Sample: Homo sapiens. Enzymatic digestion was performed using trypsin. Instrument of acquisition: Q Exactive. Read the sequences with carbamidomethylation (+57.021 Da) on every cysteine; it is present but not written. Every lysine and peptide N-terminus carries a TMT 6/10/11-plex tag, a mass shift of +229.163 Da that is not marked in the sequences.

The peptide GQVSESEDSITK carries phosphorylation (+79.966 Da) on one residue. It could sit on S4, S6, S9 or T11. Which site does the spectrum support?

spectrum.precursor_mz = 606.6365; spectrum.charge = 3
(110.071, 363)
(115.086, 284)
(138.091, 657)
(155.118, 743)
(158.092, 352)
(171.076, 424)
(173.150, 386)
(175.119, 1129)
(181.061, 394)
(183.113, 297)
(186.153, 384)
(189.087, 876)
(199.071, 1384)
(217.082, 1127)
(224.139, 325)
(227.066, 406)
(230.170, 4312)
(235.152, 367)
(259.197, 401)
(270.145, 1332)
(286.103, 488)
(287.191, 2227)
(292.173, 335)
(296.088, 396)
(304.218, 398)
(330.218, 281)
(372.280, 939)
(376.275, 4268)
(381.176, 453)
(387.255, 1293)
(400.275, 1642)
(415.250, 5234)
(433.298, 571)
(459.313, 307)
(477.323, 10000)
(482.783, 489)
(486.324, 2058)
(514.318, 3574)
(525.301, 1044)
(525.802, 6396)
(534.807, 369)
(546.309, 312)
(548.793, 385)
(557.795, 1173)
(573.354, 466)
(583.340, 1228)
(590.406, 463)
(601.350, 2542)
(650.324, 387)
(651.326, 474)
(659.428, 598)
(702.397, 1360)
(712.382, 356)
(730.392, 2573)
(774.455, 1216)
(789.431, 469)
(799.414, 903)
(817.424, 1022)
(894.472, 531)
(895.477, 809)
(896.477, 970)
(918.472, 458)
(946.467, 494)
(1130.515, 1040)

Judged by y2 at 477.323 and y3 at 590.406, the fit is to S9 and not to T11. S9, not S6, is consistent with b6 at 817.424 and b7 at 946.467. S9, not S4, is consistent with b4 at 601.350, b5 at 730.392 and b6 at 817.424. The position is S9, as in GQVSESEDS(+79.97)ITK.

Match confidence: high, 99%
Peaks accounted for: int. SE-CO = 189.09, int. SE-H2O = 199.07, int. SE = 217.08, whole tag = 230.17, a1 = 259.20, b1 = 287.19, y4-H3PO4++ = 330.22, y1 = 376.28, a2 = 387.26, b2 = 415.25, y2-H2O = 459.31, y2 = 477.32, a3 = 486.32, b3 = 514.32, a4 = 573.35, b4-H2O = 583.34, y3 = 590.41, b4 = 601.35, y4-H3PO4 = 659.43, a5 = 702.40, b5-H2O = 712.38, b5 = 730.39, y5-H3PO4 = 774.46, a6 = 789.43, b6-H2O = 799.41, b6 = 817.42, a7 = 918.47, b7 = 946.47, b9-H3PO4 = 1130.52